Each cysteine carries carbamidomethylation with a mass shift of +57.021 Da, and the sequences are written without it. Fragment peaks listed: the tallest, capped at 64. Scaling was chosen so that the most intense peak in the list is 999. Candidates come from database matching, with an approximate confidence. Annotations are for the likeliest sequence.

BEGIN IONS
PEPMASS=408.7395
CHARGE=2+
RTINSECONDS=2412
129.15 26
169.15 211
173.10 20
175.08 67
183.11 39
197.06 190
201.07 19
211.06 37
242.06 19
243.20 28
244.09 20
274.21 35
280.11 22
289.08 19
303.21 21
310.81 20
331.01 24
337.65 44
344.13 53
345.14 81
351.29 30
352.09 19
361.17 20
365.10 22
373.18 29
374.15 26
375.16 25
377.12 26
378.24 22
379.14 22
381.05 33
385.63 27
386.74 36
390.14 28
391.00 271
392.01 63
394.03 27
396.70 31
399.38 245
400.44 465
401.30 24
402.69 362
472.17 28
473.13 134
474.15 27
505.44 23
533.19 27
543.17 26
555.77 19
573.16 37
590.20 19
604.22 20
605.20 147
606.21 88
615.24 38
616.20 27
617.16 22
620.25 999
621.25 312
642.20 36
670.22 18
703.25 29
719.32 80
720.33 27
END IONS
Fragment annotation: 175.08 [y(1)]; 274.21 [y(2)]; 345.14 [y(3)]; 473.13 [y(4)]; 620.25 [y(5)]; 719.32 [y(6)]; 197.06 [b(2)]; 344.13 [b(3)]; 472.17 [b(4)]; 543.17 [b(5)]; 642.20 [b(6)]; 169.15 [a(2)]; 474.15 [y(4) isotope]; 621.25 [y(5) isotope]; 720.33 [y(6) isotope]
Top candidate: PVFQAVR
Estimated probability: 0.99
Next best: none in contention
Backbone bonds with an ion: 6 of 6
Source protein: Bifunctional protein PutA (putA, P09546)
Residues: 981-987
Organism: Escherichia coli
Precursor neutral mass: 815.464 Da
Residues whose order the peaks leave open: none

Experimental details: Origin (species): Escherichia coli. The sample: method: C18 nanoLC, Orbitrap Fusion Lumos, positive mode, DDA CID. For digestion, trypsin was used. The peptide ions were fragmented by CID. Fragment masses are of low resolution, good to about 0.5 m/z.